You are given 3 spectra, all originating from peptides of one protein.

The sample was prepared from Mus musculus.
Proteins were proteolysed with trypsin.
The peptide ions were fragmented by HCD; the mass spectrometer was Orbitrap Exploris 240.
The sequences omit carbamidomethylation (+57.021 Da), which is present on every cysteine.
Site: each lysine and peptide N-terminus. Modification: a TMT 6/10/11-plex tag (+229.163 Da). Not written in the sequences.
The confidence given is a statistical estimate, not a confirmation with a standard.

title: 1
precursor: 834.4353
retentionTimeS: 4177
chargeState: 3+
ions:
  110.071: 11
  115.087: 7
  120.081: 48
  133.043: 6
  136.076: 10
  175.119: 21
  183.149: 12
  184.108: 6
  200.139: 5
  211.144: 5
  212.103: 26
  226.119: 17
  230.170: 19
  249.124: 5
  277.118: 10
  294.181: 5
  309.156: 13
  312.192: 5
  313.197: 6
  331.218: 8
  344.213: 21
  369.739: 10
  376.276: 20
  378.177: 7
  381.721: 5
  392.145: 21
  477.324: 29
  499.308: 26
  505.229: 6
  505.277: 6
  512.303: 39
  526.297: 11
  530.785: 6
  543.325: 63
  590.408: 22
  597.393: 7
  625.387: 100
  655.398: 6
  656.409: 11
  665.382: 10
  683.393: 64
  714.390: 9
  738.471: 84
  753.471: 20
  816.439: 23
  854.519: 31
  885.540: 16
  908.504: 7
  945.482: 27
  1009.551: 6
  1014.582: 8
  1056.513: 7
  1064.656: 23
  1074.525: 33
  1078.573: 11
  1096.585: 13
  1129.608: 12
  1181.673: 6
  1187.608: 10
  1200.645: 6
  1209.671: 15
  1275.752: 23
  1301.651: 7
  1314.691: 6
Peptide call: NPAIIFEDANLEECIPATVR
Confidence: 0.99
Assigned peaks: y1 at 175.12, y5 at 543.33, y6 at 656.41, y7 at 816.44, y8 at 945.48, y9 at 1074.53, y10 at 1187.61, y11 at 1301.65, b1 at 344.21, b3 at 512.30, b4 at 625.39, b5 at 738.47, b6 at 885.54, b7 at 1014.58, b8 at 1129.61, b9 at 1200.65, b10 at 1314.69, y5-NH3 at 526.30, y9-H2O at 1056.51, a4 at 597.39, int IP-CO at 183.15, int IP at 211.14, int FE-CO at 249.12, int FE at 277.12, int FED at 392.15, int IFED at 505.23, F immonium at 120.08, C(cam) immonium at 133.04, whole tag at 230.17

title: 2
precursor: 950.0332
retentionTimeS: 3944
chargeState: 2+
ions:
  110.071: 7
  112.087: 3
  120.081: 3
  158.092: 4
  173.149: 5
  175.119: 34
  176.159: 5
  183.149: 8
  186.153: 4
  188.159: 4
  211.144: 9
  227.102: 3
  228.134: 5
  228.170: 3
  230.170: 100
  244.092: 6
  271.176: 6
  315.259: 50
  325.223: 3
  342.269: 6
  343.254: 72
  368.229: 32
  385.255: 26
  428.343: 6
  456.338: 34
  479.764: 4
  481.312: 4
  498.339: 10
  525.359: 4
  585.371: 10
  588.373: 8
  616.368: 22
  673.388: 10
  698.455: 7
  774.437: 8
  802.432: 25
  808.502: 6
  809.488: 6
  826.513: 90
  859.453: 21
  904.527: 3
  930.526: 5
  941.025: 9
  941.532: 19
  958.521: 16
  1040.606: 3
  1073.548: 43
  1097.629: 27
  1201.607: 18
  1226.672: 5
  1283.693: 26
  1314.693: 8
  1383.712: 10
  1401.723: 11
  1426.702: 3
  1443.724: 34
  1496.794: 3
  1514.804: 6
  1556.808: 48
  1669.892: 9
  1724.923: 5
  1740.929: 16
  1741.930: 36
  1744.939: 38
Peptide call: ILCGEGVDQLSLPLR
Confidence: 0.99
Assigned peaks: y1 at 175.12, y3 at 385.26, y4 at 498.34, y5 at 585.37, y6 at 698.46, y7 at 826.51, y8 at 941.53, y9 at 1040.61, y10 at 1097.63, y11 at 1226.67, y12 at 1283.69, y13 at 1443.72, y14 at 1556.81, b1 at 343.25, b2 at 456.34, b3 at 616.37, b4 at 673.39, b5 at 802.43, b6 at 859.45, b7 at 958.52, b8 at 1073.55, b9 at 1201.61, b10 at 1314.69, b11 at 1401.72, b12 at 1514.80, y1-NH3 at 158.09, y2-NH3 at 271.18, y3-NH3 at 368.23, y4-NH3 at 481.31, y7-H2O at 808.50, y7-NH3 at 809.49, y13-NH3 at 1426.70, b11-H2O at 1383.71, b12-H2O at 1496.79, a1 at 315.26, a2 at 428.34, a3 at 588.37, a5 at 774.44, a7 at 930.53, p-H2O++ at 941.03, int LP-CO at 183.15, int LP at 211.14, int DQ at 244.09, R-NH3 immonium at 112.09, whole tag at 230.17

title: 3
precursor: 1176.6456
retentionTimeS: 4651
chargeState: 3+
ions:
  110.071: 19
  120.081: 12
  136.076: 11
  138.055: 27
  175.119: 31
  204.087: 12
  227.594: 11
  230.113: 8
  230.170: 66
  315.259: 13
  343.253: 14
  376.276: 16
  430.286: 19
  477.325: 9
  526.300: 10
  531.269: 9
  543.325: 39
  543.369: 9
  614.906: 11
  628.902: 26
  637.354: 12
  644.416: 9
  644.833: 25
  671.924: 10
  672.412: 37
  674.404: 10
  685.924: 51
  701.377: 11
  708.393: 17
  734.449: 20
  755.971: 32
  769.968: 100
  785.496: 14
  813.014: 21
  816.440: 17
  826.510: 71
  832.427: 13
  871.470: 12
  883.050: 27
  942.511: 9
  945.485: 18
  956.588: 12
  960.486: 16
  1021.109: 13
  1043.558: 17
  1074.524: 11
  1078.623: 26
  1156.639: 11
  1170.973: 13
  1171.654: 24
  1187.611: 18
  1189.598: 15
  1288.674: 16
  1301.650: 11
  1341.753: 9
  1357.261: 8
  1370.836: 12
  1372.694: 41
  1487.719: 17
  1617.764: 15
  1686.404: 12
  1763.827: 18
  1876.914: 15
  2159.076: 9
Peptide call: LSLELGGKNPAIIFEDANLEECIPATVR
Confidence: 0.99
Assigned peaks: y1 at 175.12, y5 at 543.33, y7 at 816.44, y8 at 945.49, y9 at 1074.52, y10 at 1187.61, y11 at 1301.65, y12 at 1372.69, y13 at 1487.72, y15 at 1763.83, y16 at 1876.91, b1 at 343.25, b2 at 430.29, b3 at 543.37, b4 at 672.41, b5 at 785.50, b8++ at 628.90, b9 at 1370.84, b9++ at 685.92, b10++ at 734.45, b11++ at 769.97, b12++ at 826.51, b13++ at 883.05, b14++ at 956.59, b15++ at 1021.11, b16++ at 1078.62, y5-NH3 at 526.30, a1 at 315.26, a4 at 644.42, p-NH3+++ at 1170.97, F immonium at 120.08, whole tag at 230.17

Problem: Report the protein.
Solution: 2-aminomuconic semialdehyde dehydrogenase (Aldh8a1, Q8BH00).

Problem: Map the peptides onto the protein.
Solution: LSLELGGKNPAIIFEDANLEECIPATVR (250-277), NPAIIFEDANLEECIPATVR (258-277), ILCGEGVDQLSLPLR (352-366).

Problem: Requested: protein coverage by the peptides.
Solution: Coverage 9% (43/487 residues).